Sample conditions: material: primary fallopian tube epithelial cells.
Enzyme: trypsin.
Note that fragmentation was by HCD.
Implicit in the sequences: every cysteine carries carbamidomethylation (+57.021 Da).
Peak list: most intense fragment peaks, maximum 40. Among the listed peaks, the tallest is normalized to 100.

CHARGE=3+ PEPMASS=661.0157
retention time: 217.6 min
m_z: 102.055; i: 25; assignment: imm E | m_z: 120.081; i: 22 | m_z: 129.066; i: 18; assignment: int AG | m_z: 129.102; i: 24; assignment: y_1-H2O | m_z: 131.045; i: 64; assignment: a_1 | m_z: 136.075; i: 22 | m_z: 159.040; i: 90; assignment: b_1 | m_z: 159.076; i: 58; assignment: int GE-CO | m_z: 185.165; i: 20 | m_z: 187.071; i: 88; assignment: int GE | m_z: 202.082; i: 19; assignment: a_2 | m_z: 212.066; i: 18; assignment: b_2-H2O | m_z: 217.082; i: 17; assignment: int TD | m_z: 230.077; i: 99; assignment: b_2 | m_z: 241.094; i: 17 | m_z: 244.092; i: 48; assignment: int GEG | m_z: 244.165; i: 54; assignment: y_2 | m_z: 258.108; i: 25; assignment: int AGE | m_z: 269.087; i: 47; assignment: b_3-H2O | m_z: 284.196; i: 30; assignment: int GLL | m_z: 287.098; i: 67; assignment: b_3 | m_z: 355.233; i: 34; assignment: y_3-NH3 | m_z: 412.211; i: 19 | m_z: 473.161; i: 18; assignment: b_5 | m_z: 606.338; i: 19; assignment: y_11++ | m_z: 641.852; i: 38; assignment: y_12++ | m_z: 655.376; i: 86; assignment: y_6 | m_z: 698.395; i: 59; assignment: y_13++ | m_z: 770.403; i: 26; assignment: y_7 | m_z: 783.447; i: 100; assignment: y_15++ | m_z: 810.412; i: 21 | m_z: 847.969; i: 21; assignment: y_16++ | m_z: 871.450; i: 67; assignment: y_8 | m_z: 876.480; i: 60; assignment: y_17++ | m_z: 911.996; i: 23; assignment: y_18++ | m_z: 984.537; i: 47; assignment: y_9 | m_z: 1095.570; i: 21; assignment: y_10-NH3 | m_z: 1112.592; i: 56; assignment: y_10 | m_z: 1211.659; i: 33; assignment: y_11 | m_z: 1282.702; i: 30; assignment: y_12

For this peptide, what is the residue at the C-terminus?
Lysine, written K.

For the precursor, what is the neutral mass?
1980.025 Da = 3 × (m/z − 1.00728).

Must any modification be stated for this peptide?
Yes, this peptide carries carbamylation on the N-terminus.

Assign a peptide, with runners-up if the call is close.
[Carbamyl]-DAGEGLLAVQITDPEGKPK
Estimated confidence: 99%

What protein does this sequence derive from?
Filamin-A (FLNA, P21333), residues 1574 to 1592.

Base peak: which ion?
m/z 783.447 is assigned as y_15++, that is, the last 15 residues (GLLAVQITDPEGKPK), charge 2+.